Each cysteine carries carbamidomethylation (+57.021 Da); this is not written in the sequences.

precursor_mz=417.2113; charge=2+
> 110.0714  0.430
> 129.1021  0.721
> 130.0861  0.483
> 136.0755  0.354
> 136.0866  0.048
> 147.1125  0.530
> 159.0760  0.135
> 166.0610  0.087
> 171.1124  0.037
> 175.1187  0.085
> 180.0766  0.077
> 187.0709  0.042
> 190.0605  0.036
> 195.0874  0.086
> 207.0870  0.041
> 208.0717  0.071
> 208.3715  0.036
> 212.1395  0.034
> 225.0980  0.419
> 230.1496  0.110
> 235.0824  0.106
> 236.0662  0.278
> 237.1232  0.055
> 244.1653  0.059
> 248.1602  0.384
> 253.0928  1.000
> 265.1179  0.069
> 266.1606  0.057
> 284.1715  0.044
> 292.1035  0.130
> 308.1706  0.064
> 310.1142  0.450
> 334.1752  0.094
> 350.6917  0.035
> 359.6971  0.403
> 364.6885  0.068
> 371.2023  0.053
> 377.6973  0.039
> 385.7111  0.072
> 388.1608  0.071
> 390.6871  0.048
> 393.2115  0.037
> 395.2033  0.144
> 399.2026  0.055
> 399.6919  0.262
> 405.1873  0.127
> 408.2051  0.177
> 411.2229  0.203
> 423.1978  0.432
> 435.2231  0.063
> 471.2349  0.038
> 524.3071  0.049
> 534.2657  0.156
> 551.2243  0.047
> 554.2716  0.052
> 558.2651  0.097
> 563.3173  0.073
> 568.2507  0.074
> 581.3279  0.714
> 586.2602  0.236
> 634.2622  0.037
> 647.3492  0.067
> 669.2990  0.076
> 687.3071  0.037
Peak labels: 253.09 (b2+), 129.10 (y1-H2O+), 581.33 (y5+), 147.11 (y1+), 130.09 (y1-NH3+), 310.11 (b3+), 423.20 (b4+), 110.07 (imm. H), 225.10 (a2+), 359.70 (y6++), 248.16 (y2+), 136.08 (imm. Y), 586.26 (b5+), 411.22 (y3+), 408.21 (parent-H2O++), 395.20 (a4+), 292.10 (b3-H2O+), 405.19 (b4-H2O+), 230.15 (y2-H2O+), 235.08 (b2-H2O+), 558.27 (a5+), 334.18 (GLY internal), 195.09 (HG internal), 669.30 (b6-H2O+), 568.25 (b5-H2O+), 563.32 (y5-H2O+), 265.12 (YT internal), 308.17 (HGL internal), 435.22 (GLYT internal), 237.12 (YT-CO internal), 524.31 (y4+), 471.23 (HGLY internal), 393.21 (y3-H2O+), 687.31 (b6+), 171.11 (GL internal), 350.69 (y6-H2O++)
Match: DHGLYTK, 0.99
Modifications: none; Elemental formula: C37H56N10O12; Calculated monoisotopic mass: 832.4079 Da; Precursor mass error: +0.2 ppm

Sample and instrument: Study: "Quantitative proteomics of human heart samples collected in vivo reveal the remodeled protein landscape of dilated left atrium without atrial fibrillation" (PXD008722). Sample source (organism): Homo sapiens. Proteolysis: trypsin. Measured on Q Exactive (HCD).